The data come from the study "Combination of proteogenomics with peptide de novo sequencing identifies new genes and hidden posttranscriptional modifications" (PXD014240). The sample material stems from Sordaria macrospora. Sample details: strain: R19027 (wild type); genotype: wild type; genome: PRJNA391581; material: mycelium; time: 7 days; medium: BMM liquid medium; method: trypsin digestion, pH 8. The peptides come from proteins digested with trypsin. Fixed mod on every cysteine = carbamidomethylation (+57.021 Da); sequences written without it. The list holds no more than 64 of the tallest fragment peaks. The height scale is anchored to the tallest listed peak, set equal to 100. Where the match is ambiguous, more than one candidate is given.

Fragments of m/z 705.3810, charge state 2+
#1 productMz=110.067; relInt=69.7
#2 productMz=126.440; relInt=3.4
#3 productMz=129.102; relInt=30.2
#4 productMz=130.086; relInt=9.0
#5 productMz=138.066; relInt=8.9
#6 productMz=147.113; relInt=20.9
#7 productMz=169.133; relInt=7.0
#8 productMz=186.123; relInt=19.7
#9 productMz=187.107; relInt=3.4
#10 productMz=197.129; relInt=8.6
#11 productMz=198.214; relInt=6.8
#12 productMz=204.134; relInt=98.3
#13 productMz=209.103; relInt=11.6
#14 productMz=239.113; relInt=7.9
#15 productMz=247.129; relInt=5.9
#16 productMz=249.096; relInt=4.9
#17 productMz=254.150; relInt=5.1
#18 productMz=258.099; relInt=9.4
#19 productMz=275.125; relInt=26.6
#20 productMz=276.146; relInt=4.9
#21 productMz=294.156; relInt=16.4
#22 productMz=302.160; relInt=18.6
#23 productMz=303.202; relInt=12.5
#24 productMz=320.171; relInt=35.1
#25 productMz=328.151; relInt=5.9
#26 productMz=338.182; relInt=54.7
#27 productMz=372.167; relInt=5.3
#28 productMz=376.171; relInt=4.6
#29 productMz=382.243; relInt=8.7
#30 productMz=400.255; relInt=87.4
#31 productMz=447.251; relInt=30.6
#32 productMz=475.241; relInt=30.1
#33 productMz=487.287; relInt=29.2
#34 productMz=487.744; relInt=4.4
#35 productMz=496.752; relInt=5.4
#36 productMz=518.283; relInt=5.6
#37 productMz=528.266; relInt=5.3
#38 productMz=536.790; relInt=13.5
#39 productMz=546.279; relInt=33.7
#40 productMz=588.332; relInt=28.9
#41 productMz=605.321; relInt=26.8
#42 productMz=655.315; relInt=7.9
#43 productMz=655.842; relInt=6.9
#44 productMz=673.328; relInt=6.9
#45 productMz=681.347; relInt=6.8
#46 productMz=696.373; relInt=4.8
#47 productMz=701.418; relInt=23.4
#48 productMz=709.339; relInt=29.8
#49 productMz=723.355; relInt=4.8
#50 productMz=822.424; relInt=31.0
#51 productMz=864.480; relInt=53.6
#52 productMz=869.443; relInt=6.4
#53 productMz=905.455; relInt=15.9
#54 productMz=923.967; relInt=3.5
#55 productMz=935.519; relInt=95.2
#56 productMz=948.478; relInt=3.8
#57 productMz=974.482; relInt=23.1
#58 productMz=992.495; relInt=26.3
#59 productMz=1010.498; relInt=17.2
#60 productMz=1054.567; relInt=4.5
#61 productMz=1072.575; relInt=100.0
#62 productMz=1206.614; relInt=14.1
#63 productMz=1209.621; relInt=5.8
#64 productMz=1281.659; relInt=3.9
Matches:
1. VTHHAYLTSPVGK, 99%
Calculated monoisotopic mass: 1408.7463 Da
Error: +0.8 ppm
Matched intensity: 81%
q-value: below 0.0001
Order not fixed by the main ion series: none
Assigned peaks: y10 = 1072.58 | y2 = 204.13 | y9 = 935.52 | y4 = 400.26 | b3 = 338.18 | y8 = 864.48 | b3-H2O = 320.17 | b5 = 546.28 | b7 = 822.42 | y1-H2O = 129.10 | b4 = 475.24 | b6 = 709.34 | y5 = 487.29 | y6 = 588.33 | y11^2 = 605.32 | int. HH = 275.13 | b9-H2O = 992.50 | y7 = 701.42 | y1 = 147.11 | y2-H2O = 186.12 | b9 = 1010.50 | b8-H2O = 905.46 | b11 = 1206.61 | y10^2 = 536.79 | y3 = 303.20 | int. HA = 209.10 | y1-NH3 = 130.09 | y4-H2O = 382.24 | int. PV = 197.13 | int. TH = 239.11 | int. PV-CO = 169.13 | y12^2 = 655.84 | a6 = 681.35 | int. HH-CO = 247.13 | a5 = 518.28 | b9-H2O^2 = 496.75 | b5-H2O = 528.27 | int. HAY = 372.17 | int. PVG = 254.15 | parent-H2O^2 = 696.37 | int. THH = 376.17 | y10-H2O = 1054.57 | y2-NH3 = 187.11